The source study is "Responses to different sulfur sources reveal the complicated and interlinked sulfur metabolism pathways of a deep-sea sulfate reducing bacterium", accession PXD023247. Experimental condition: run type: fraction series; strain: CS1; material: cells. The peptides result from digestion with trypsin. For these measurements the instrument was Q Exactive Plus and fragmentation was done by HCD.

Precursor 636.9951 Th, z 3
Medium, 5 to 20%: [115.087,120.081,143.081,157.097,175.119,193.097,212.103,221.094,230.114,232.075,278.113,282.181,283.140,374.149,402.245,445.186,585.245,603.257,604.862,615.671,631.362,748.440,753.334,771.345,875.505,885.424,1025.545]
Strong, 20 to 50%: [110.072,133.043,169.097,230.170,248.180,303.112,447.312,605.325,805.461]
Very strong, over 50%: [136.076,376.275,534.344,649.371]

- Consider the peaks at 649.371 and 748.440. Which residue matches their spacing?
  The observed gap, 99.069, agrees with the residue mass of valine (V), 99.068.

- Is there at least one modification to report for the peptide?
  Yes, this peptide carries carbamidomethylation on C3 and a TMT 6/10/11-plex tag on K18.

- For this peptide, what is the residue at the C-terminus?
  Lysine, symbol K.

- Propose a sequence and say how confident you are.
  AAC(+57.02)AAGTPAIGYGVDSAK(+229.16)
ID confidence: 0.99

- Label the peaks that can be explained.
    376.28 y1
  447.31 y2
  534.34 y3
  649.37 y4
  748.44 y5
  805.46 y6
  1025.55 y8
  143.08 b2
  303.11 b3
  374.15 b4
  445.19 b5
  603.26 b7
  771.35 b9
  631.36 y4-18
  585.25 b7-18
  753.33 b9-18
  115.09 a2
  157.10 internal GV
  169.10 internal PA
  193.10 internal GY-28
  212.10 internal AGT-18
  221.09 internal GY
  230.11 internal AGT
  232.08 internal AC(+57.02)
  278.11 internal GYG
  282.18 internal PAI
  133.04 imm. C(cam)
  136.08 imm. Y
  230.17 whole tag

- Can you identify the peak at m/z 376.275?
  Identity of m/z 376.275: y1 - the last residue (K), charge 1+.

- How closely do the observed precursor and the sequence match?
  The computed m/z is 636.9944; the error is therefore +1.1 ppm.